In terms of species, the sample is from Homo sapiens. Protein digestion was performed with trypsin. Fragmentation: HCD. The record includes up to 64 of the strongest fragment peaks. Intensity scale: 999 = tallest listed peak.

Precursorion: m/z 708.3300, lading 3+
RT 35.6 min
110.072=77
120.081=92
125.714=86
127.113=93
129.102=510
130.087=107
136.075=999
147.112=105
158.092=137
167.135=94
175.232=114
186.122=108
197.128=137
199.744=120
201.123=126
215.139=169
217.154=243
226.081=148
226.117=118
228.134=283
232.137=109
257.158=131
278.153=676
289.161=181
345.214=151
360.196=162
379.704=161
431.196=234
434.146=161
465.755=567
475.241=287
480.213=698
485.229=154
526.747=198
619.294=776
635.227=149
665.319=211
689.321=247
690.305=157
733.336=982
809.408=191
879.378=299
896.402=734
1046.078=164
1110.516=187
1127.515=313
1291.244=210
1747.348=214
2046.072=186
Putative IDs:
1) ELGLREEN(deam)EGVYNGSWGGR, probability 70%
2) ELGLREENEGVYNGSWGGR via the M+1 peak, probability 15%
Source protein: Alpha-aminoadipic semialdehyde dehydrogenase (ALDH7A1, P49419)
Position in protein: 44-62
Protein's organism: Homo sapiens
Explained peaks under the best match: 136.08 [imm Y] | 158.09 [y1-NH3] | 215.14 [a2] | 232.14 [y2] | 289.16 [y3] | 475.24 [y4] | 526.75 [y10^2] | 619.29 [y6] | 665.32 [y18^3] | 733.34 [y7] | 809.41 [b7-H2O] | 879.38 [y8-NH3] | 896.40 [y8]